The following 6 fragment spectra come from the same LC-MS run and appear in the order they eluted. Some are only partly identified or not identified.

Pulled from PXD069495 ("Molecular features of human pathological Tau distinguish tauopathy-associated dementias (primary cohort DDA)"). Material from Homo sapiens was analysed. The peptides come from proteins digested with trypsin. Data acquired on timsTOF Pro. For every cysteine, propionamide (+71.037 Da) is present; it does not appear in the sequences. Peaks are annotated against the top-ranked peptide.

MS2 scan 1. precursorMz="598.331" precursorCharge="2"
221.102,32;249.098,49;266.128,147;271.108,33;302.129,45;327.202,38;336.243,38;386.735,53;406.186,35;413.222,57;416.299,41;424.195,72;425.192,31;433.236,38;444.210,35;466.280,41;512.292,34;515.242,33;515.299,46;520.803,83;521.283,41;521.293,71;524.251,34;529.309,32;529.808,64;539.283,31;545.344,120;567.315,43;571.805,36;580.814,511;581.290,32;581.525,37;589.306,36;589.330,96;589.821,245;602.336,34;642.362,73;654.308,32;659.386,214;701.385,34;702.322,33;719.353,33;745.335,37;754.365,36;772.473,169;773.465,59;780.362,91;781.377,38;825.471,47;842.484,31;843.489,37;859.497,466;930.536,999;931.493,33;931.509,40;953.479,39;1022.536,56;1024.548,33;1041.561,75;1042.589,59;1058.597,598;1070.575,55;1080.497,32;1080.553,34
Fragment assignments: 416.30 -> y3+ +LKR | 545.34 -> y4+ +E | 659.39 -> y5+ +N | 772.47 -> y6+ +I | 386.74 -> y6++ | 859.50 -> y7+ +S | 930.54 -> y8+ +A | 1058.60 -> y9+ +Q | 529.81 -> y9++ | 266.13 -> b2+ +HQ | 424.20 -> b4+ +AS | 780.36 -> b7+ +INE | 642.36 -> y5-NH3+ | 842.48 -> y7-NH3+ | 1041.56 -> y9-NH3+ | 520.80 -> y9-H2O++ | 521.29 -> y9-NH3++ | 249.10 -> b2-NH3+ | 406.19 -> b4-H2O+ | 589.33 -> parent-H2O++ | 589.82 -> parent-NH3++ | 444.21 -> SINE internal
Plausible peptides:
#1 HQASINELKR | 99%
Mods: none | Theoretical neutral mass: 1194.6469 Da | Bond coverage: 7 of 9 | Taxon: Homo sapiens | Order not fixed by the main ion series: L8-R10

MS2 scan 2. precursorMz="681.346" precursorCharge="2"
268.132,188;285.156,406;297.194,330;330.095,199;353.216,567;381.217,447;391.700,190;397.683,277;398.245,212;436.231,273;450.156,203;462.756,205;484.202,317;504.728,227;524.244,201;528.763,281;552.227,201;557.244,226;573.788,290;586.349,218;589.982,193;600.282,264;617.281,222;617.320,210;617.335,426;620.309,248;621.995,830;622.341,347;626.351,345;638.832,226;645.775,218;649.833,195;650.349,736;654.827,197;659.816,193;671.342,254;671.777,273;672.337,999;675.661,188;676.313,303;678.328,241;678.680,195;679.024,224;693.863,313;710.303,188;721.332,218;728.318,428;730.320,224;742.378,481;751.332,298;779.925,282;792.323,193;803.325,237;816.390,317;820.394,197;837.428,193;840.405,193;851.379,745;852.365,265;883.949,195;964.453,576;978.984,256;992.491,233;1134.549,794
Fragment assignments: 620.31 -> y5+ | 851.38 -> y7+ +CG | 964.45 -> y8+ +I | 1134.55 -> y10+ +GI | 617.32 -> y11++ +V | 285.16 -> b3+ +QVG | 398.25 -> b4+ +I | 742.38 -> b7+ +ICG | 268.13 -> b3-NH3+ | 381.22 -> b4-NH3+ | 672.34 -> parent-H2O++
Plausible peptides:
#1 QVGIICGQESTR | 98%
Mods: only the fixed ones | Theoretical neutral mass: 1360.6769 Da | Bond coverage: 6 of 11 | Taxon: Homo sapiens | Order not fixed by the main ion series: C6-G7, Q8-R12

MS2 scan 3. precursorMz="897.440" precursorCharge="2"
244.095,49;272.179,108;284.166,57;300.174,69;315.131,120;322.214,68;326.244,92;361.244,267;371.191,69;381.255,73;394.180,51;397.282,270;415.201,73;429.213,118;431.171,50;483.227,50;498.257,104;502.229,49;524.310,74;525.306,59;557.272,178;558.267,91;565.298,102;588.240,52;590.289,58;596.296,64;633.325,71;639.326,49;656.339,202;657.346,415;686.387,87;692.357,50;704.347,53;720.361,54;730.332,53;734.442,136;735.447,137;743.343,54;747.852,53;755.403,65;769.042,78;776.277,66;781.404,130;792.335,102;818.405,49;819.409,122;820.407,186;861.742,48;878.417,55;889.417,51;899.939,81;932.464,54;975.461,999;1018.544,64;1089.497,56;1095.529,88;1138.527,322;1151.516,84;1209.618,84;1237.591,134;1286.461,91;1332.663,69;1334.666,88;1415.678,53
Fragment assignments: 704.35 -> y6+ | 878.42 -> y8+ +SS | 975.46 -> y9+ +P | 1138.53 -> y10+ +Y | 1237.59 -> y11+ +V | 747.85 -> y13++ +EQ | 300.17 -> b2+ +WL | 429.21 -> b3+ +E | 557.27 -> b4+ +Q | 656.34 -> b5+ +V | 819.41 -> b6+ +Y | 272.18 -> a2+ | 371.19 -> LEQ internal
Plausible peptides:
#1 WLEQVYPSSVEEEAK | 99%
Mods: none | Theoretical neutral mass: 1792.8519 Da | Bond coverage: 7 of 14 | Taxon: Homo sapiens | Order not fixed by the main ion series: W1-L2, V10-K15

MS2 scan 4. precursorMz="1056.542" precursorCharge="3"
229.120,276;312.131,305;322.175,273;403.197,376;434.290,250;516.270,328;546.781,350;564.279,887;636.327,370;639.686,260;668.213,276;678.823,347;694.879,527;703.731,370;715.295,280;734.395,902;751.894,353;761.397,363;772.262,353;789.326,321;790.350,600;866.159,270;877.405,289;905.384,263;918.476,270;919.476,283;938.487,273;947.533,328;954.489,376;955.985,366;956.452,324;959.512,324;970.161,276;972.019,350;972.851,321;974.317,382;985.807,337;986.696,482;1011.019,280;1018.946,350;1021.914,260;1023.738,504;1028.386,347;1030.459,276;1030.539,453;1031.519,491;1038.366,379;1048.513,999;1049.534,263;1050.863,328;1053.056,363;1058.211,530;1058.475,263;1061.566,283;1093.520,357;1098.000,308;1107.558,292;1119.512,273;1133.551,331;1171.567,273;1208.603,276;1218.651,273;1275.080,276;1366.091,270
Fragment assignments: 564.28 -> y6+ | 734.40 -> y8+ +VA | 1048.51 -> y11+ +DQA | 959.51 -> b9+ | 1030.54 -> b10+ +A | 918.48 -> b17++ | 1011.02 -> b19++ +AN | 1208.60 -> b23-H2O++ | 1050.86 -> parent-NH3+++
Plausible peptides:
#1 RVSM[+15.9949]ELGGLAPFIVFDSANVDQAVAGAMASK | 60%
#2 something else | 40%

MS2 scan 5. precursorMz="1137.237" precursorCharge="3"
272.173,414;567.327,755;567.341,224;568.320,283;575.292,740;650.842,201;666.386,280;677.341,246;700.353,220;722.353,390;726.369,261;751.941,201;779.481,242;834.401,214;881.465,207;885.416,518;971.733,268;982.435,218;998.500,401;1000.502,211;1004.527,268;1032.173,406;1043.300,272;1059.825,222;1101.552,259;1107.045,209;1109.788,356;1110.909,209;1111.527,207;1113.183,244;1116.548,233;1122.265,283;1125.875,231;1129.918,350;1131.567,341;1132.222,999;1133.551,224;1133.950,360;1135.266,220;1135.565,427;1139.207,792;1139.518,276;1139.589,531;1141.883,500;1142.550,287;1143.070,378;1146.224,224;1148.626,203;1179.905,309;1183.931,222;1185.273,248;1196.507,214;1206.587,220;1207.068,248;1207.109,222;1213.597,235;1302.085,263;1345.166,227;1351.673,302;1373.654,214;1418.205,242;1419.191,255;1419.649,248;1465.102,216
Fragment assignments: 567.33 -> y5+ | 779.48 -> y7+ +LV | 1206.59 -> y22++ | 1418.21 -> y25++ +FYI | 722.35 -> b6+ | 885.42 -> b7+ +Y | 998.50 -> b8+ +I
Plausible peptides:
#1 LGFQEFYIQGGDWGSLICTNMAQLVPSHVK | 90%
Mods: only the fixed ones | Theoretical neutral mass: 3408.6635 Da | Bond coverage: 6 of 29 | Taxon: Homo sapiens | Order not fixed by the main ion series: L1-E5, Q9-Q23, L24-V25, P26-K30

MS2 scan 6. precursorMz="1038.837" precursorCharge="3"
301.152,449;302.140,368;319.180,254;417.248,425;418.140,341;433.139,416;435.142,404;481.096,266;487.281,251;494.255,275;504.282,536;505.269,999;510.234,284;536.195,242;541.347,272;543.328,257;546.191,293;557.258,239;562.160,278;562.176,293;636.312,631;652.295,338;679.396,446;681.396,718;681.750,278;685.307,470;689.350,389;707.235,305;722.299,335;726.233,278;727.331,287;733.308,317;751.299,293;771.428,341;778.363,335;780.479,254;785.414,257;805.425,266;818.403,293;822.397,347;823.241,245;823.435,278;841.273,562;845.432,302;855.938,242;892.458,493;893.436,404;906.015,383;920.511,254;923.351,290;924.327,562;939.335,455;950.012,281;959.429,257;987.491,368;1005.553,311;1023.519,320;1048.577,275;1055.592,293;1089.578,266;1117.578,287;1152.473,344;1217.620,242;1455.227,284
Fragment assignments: 417.25 -> y4+ | 504.28 -> y5+ +S | 805.43 -> y8+ +GIM | 892.46 -> y9+ +S | 1005.55 -> y10+ +L | 433.14 -> b3+ +[+42.0106]-M[+15.9949]NE | 562.18 -> b4+ +E | 939.34 -> b7+ +YDV | 301.15 -> y3-NH3+ | 1023.52 -> y20-NH3++ | 707.24 -> b5-H2O+ | 823.24 -> b6-NH3+
Plausible peptides:
#1 [+42.0106]-M[+15.9949]NEEYDVIVLGTGLTECILSGIMSVNGK | 90%
Mods: acetylation on the N-terminus and oxidation on M1 | Theoretical neutral mass: 3113.4971 Da | Bond coverage: 8 of 27 | Taxon: Homo sapiens | Order not fixed by the main ion series: M1-E3, Y5-V7, I8-I18, G21-M23, V25-K28